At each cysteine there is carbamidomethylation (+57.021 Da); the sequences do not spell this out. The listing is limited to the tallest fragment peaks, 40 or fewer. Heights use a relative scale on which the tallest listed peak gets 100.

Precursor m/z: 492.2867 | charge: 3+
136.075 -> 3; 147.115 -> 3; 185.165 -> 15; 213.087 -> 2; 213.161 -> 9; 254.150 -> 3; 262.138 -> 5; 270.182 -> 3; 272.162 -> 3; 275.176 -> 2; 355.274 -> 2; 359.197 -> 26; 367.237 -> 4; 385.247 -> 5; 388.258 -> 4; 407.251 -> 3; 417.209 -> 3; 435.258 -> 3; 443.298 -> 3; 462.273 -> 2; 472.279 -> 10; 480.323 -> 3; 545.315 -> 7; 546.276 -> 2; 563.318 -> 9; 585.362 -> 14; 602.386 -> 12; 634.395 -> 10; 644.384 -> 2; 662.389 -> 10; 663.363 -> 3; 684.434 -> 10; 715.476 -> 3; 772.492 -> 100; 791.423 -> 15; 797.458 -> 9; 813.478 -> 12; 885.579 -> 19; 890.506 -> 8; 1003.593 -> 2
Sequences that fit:
1. KVSFTVEVLLPDK [99%]
Modifications: none
Molecular formula: C69H115N15O20
Precursor mass error: -4.1 ppm
Matched intensity: 40%
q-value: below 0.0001
Order not shown by the fragments: K1-F4
Fragment ions: 359.20 -> y3, 791.42 -> b7, 585.36 -> y5, 813.48 -> y7, 634.40 -> a6, 684.43 -> y6, 472.28 -> y4, 662.39 -> b6, 563.32 -> b5, 890.51 -> b8, 545.32 -> b5-H2O, 262.14 -> y2, 147.12 -> y1, 1003.59 -> b9, 644.38 -> b6-H2O, 462.27 -> b4

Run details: Proteins were proteolysed with trypsin.